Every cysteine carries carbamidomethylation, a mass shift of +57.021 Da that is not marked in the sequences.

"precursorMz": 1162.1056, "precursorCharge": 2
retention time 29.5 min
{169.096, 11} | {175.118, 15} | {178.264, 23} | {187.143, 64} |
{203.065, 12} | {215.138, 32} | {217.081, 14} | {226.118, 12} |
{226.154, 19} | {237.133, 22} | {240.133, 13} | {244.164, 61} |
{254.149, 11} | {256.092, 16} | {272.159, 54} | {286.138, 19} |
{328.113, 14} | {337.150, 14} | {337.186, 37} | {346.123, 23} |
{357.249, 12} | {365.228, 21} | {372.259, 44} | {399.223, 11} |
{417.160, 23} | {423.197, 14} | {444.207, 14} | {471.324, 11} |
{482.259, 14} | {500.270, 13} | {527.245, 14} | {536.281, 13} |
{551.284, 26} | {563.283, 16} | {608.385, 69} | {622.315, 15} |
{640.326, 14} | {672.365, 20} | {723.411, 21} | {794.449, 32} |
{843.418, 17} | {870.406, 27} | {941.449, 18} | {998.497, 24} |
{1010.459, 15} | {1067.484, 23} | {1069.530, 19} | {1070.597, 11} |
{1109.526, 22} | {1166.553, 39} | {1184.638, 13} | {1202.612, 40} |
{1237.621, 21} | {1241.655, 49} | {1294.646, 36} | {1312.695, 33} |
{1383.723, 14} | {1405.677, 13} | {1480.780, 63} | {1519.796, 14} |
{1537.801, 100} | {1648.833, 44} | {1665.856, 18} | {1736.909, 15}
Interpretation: TIGLDSAQGPAAGNYIADHVKPK
How sure: 99%
Matched intensity: 62% | Bond coverage: 18 of 22 | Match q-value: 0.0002 | Measured neutral mass: 2322.197 Da
Peaks accounted for: {"y2": 244.16, "y3": 372.26, "y4": 471.32, "y5": 608.39, "y6": 723.41, "y7": 794.45, "y9": 1070.60, "y10": 1184.64, "y11": 1241.66, "y12": 1312.70, "y13": 1383.72, "y14": 1480.78, "y15": 1537.80, "y16": 1665.86, "y17": 1736.91, "b2": 215.14, "b3": 272.16, "b5": 500.27, "b9": 843.42, "y2-H2O": 226.15, "y15-H2O": 1519.80, "y16-NH3": 1648.83, "b3-H2O": 254.15, "b5-H2O": 482.26, "b7-H2O": 640.33, "a2": 187.14, "int. PA": 169.10, "int. DS": 203.07, "int. GPA": 226.12, "int. HV": 237.13, "int. PAA": 240.13, "int. GLD": 286.14, "int. HVK": 365.23, "int. IGLD": 399.22, "int. ADHV": 423.20}

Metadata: Digest: trypsin. Spectra were recorded on Orbitrap Fusion Lumos using HCD fragmentation.